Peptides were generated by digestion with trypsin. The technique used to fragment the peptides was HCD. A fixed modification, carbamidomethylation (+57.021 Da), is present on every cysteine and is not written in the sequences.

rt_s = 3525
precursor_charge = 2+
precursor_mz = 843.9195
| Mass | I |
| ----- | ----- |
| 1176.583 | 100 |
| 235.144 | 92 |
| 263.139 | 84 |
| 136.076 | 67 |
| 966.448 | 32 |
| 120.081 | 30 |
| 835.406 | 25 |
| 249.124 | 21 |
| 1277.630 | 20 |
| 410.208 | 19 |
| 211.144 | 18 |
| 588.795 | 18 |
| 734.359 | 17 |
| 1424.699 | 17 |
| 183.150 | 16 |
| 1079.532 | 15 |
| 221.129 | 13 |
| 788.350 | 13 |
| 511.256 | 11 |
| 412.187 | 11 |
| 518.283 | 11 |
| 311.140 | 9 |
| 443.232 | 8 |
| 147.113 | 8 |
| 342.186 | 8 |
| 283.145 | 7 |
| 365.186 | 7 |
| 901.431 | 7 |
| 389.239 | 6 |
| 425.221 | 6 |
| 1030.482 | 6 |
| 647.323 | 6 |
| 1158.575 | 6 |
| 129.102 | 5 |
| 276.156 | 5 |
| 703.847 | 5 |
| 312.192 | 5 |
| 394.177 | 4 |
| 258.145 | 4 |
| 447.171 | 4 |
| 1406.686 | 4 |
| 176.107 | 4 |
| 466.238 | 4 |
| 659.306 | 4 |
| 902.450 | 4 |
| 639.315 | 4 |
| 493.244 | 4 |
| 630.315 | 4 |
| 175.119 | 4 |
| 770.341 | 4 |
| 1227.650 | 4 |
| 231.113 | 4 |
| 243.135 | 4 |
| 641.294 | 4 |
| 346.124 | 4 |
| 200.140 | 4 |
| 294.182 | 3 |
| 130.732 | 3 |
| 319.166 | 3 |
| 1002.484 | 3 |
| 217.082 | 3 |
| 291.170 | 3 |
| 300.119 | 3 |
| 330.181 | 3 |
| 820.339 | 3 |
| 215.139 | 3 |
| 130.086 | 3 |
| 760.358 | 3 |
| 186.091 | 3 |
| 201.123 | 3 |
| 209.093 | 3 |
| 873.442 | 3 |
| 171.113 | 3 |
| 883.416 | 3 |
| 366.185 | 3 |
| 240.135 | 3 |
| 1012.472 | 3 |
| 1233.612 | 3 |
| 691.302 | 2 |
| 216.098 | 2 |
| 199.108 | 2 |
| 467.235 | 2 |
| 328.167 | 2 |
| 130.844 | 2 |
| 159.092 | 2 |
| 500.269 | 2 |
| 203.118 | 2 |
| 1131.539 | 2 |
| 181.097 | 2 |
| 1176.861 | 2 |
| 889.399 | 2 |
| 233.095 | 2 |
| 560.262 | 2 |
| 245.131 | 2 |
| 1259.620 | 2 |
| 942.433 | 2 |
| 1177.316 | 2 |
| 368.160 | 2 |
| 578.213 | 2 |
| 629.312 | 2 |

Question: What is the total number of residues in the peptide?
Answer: 14 residues long.

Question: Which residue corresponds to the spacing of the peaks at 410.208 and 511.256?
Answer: A gap of 101.048 fits threonine (T), residue mass 101.048.

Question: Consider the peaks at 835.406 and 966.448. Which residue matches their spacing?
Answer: The gap equals 131.042 and corresponds to methionine (M), which has a residue mass of 131.040.

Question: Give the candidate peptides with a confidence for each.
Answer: {"VYFTPLMTSEELEK": "99%"}

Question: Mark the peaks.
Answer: {"1176.583": "y10", "235.144": "a2", "263.139": "b2", "136.076": "Imm-Y", "966.448": "y8", "120.081": "Imm-F", "835.406": "y7", "249.124": "FT internal", "1277.630": "y11", "410.208": "b3", "211.144": "PL internal", "588.795": "y10++", "734.359": "y6", "1424.699": "y12", "183.150": "PL-CO internal", "1079.532": "y9", "221.129": "FT-CO internal", "511.256": "b4", "412.187": "YFT internal", "518.283": "y4", "311.140": "YF internal", "443.232": "TPLM internal", "147.113": "y1", "342.186": "PLM internal", "283.145": "YF-CO internal", "389.239": "y3", "647.323": "y5", "1158.575": "y10-H2O", "129.102": "y1-H2O", "276.156": "y2", "703.847": "y12-H2O++", "312.192": "TPL internal", "394.177": "YFT-H2O internal", "258.145": "y2-H2O", "447.171": "TSEE internal", "1406.686": "y12-H2O", "659.306": "PLMTSE internal", "639.315": "y11++", "493.244": "b4-H2O", "630.315": "y11-H2O++", "231.113": "FT-H2O internal", "243.135": "EL internal", "346.124": "SEE internal", "294.182": "TPL-H2O internal", "217.082": "SE internal", "215.139": "EL-CO internal", "130.086": "y1-NH3", "171.113": "TP-CO internal", "199.108": "TP internal", "500.269": "y4-H2O", "181.097": "TP-H2O internal", "233.095": "MT internal", "245.131": "b2-H2O", "1259.620": "y11-H2O", "629.312": "y5-H2O"}

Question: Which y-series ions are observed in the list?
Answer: y1, y2, y3, y4, y5, y6, y7, y8, y9, y10, y11 and y12.

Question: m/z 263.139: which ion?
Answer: The ion b2 accounts for m/z 263.139: the first 2 residues (VY), charge 1+.

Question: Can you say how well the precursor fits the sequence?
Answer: The m/z should be 843.9184 in theory, so the error is +1.3 ppm.